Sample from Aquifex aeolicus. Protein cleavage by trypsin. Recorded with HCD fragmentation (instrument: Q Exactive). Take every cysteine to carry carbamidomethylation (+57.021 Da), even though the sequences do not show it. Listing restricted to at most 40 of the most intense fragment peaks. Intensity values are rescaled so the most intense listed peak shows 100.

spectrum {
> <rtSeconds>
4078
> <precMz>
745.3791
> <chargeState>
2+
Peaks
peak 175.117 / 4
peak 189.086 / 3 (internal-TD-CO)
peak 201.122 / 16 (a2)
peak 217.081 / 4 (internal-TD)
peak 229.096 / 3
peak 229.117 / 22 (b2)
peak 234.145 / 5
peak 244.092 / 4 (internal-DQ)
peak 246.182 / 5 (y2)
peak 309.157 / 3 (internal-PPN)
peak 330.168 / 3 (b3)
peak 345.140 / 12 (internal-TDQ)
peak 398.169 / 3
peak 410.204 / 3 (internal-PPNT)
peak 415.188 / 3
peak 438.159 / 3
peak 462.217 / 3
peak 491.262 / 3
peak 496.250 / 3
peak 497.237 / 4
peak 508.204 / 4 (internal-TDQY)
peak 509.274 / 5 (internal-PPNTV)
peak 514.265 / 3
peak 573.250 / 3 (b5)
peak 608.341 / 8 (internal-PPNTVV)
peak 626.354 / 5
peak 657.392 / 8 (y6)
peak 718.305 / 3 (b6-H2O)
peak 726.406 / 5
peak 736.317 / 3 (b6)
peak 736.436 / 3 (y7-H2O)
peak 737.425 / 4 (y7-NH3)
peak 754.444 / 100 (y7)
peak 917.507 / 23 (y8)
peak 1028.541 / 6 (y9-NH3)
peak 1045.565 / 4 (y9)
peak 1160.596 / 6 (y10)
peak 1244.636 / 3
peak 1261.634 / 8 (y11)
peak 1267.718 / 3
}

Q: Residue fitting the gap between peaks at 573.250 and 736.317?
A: Difference 163.067, in line with tyrosine (Y) (residue mass 163.063).

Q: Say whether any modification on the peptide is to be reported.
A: Modifications to report: none.

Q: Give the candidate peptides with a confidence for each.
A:
#1 VETDQYPPNTVVK (0.99)

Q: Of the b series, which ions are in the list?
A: b2, b3, b5 and b6.

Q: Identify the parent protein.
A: Protein GrpE (grpE, O66745), residues 137 to 149.